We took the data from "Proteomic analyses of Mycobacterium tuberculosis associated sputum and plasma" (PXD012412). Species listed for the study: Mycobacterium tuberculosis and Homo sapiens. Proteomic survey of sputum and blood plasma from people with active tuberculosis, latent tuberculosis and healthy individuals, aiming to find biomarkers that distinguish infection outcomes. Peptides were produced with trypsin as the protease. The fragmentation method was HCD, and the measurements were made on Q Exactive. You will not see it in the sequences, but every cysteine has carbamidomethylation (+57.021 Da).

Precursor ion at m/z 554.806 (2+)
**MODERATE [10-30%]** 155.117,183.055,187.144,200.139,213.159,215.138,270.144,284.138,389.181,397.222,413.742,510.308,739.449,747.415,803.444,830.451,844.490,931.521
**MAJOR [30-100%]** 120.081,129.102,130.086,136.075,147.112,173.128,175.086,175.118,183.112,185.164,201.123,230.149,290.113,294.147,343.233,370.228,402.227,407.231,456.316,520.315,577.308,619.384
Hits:
  LSSW[Oxidation]VLLM[Oxidation]K (moderate)
Interpreted peaks:
ion	m/z
y1-H2O	129.10
y1-NH3	130.09
y1	147.11
a2	173.13
b2-H2O	183.11
b2	201.12
y2-CH4SO	230.15
b3-H2O	270.14
y2	294.15
y3-CH4SO	343.23
internal-SW[Oxidation]V	389.18
y3	407.23
y4-CH4SO	456.32
y4	520.32
y5	619.38
y7-CH4SO	844.49
y8-CH4SO	931.52